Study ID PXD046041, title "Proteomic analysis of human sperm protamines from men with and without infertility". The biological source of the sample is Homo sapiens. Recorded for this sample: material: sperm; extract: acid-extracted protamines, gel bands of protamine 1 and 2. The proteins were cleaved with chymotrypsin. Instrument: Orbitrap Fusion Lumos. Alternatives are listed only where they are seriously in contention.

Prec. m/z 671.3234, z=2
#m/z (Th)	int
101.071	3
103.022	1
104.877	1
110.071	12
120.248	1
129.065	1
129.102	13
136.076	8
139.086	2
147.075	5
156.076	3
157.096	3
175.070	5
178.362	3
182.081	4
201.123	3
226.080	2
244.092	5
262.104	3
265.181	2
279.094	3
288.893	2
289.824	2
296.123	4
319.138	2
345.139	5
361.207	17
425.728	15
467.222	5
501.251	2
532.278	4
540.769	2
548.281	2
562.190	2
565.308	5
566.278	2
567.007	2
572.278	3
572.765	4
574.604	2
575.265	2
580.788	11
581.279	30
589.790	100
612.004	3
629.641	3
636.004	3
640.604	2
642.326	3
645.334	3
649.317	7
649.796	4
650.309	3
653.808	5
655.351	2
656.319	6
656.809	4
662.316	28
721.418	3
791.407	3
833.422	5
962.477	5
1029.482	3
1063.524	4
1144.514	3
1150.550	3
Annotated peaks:
- y1 +Y, 182.081
- y2 +N, 296.123
- y4 +RL, 565.308
- y5 +R, 721.418
- y5++, 361.207
- y6++ +E, 425.728
- y8++ +TE, 540.769
- b2 +SS, 175.070
- b3 +S, 262.104
- b8++, 467.222
- b10++ +LN, 580.788
- y2-NH3, 279.094
- y4-NH3, 548.281
- y6-NH3, 833.422
- y7-NH3, 962.477
- y8-NH3, 1063.524
- y9-NH3, 1150.550
- b3-H2O, 244.092
- b4-H2O, 345.139
- b9-NH3, 1029.482
- b10-NH3++, 572.278
- a2, 147.075
- parent-H2O++, 662.316
- Imm-Y, 136.076
Candidate: SSSTEERRLNY - 99%
PTMs: none; Precursor error: +0.1 ppm; Share of listed intensity explained: 37%; Bonds covered: 8 of 10; Protein match: Semenogelin-2 (SEMG2, Q02383); Position in protein: 470-480; Protein's organism: Homo sapiens; Peptide ends: one end was not made by the enzyme; Residues the ladder does not order: T4-E5